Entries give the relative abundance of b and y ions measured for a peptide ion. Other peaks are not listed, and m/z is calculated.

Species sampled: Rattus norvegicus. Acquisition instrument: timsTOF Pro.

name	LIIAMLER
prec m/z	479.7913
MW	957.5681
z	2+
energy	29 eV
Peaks
340.259=38 <b3>
417.246=44 <y3>
548.286=65 <y4>
619.323=100 <y5>
732.407=69 <y6>
845.491=45 <y7>

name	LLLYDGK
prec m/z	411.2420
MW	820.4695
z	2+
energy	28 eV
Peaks
227.175=29 <b2>
319.161=50 <y3>
482.225=92 <y4>
595.309=100 <y5>
675.371=48 <b6>
708.393=35 <y6>

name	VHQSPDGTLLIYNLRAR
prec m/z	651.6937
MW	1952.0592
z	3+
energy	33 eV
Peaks
237.135=97 <b2>
365.193=40 <b3>
452.225=60 <b4>
645.388=38 <y11²⁺>
751.428=68 <y13²⁺>
794.944=32 <y14²⁺>
858.973=100 <y15²⁺>
905.532=31 <y7>
1018.616=6 <y8>

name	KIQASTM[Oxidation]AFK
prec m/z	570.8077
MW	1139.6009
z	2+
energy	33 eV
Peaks
365.218=57 <y3>
370.245=68 <b3>
512.254=43 <y4>
613.301=100 <y5>
629.362=47 <b6>
700.333=73 <y6>
771.371=86 <y7>
776.397=48 <b7>
847.434=30 <b8>
899.429=51 <y8>
994.503=57 <b9>
1012.513=62 <y9>

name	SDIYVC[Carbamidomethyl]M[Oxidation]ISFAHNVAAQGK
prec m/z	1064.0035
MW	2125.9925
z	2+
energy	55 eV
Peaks
316.150=61 <b3>
403.230=100 <y4>
474.267=77 <y5>
573.336=73 <y6>
578.282=17 <b5>
738.313=34 <b6>
824.437=69 <y8>
895.474=57 <y9>
1129.575=33 <y11>
1242.659=43 <y12>
1440.629=47 <b12>